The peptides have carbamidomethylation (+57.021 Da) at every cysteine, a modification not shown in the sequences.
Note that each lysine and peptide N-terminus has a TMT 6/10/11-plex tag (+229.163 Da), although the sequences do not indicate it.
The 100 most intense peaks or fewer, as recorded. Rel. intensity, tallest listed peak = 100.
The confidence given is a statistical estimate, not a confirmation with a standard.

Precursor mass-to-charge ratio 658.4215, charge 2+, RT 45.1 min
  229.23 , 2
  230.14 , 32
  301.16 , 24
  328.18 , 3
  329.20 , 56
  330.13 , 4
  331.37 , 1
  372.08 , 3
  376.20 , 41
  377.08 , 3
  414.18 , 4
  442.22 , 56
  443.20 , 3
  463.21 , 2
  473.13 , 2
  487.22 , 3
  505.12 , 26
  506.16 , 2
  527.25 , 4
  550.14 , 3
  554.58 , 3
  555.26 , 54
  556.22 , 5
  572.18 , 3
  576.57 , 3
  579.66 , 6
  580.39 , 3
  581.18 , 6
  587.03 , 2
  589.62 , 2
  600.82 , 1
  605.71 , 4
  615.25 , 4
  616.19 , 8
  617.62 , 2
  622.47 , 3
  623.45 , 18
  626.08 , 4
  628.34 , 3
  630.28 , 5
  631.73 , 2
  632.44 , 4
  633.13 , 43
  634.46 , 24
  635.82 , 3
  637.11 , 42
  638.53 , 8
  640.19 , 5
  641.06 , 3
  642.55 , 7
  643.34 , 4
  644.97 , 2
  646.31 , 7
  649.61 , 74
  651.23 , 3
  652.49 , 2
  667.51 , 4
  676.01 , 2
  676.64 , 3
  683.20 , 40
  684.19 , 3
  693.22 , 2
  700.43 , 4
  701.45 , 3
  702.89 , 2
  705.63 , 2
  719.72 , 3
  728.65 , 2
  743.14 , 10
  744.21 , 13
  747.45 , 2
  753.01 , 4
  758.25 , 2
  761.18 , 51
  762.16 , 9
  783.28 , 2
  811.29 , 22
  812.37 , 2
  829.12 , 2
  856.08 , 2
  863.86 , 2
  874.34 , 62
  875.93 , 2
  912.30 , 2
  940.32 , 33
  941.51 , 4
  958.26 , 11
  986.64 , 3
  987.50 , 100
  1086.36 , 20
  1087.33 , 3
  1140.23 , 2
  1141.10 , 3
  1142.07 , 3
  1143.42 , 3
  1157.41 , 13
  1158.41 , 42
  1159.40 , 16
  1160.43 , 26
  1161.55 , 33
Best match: VLLQQEK
Assignment confidence: 0.99
PTMs: only the fixed ones | Chemical formula: C54[13C]8H108N12[15N]2O16 | Calculated mass: 1314.8277 Da | Error: +0.6 ppm | Matched intensity: 62% | Backbone bonds with an ion: 6 of 6 | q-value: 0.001 | Observed mass: 1314.828 Da
Fragment matches: {"376.20": "y1", "505.12": "y2", "633.13": "y3", "761.18": "y4", "874.34": "y5", "987.50": "y6", "329.20": "b1", "442.22": "b2", "555.26": "b3", "683.20": "b4", "811.29": "b5", "940.32": "b6", "487.22": "y2-H2O", "615.25": "y3-H2O", "616.19": "y3-NH3", "743.14": "y4-H2O", "744.21": "y4-NH3", "301.16": "a1", "414.18": "a2", "527.25": "a3", "649.61": "prec-H2O^2", "377.08": "y1 M+1", "443.20": "b2 M+1", "506.16": "y2 M+1", "556.22": "b3 M+1", "684.19": "b4 M+1", "762.16": "y4 M+1", "812.37": "b5 M+1", "941.51": "b6 M+1"}

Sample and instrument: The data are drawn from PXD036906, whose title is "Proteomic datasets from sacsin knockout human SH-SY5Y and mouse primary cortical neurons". Material from Mus musculus was analysed. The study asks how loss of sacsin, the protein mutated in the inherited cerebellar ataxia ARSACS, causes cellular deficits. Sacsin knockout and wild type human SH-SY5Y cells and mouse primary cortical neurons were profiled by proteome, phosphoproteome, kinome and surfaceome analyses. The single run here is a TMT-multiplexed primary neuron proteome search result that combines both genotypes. Protease: trypsin. Fragmentation | CID. Fragments were measured at unit resolution, so match them within 0.5 m/z.